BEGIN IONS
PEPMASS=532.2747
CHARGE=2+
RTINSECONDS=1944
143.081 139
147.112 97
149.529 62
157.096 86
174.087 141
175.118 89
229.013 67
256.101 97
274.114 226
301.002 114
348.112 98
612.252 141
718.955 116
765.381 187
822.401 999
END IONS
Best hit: AAVGGDDAFLK (0.90)
Modified residues: none; Monoisotopic mass: 1062.5346 Da; Neutral mass: 1062.535 Da
Assignments:
143.081  b2
147.112  y1
157.096  internal VG
765.381  y7
822.401  y8

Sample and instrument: Sample: Arabidopsis thaliana. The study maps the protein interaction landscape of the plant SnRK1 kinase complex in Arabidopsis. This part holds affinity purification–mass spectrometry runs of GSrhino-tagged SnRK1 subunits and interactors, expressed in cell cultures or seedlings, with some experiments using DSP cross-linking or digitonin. Cleaved with trypsin.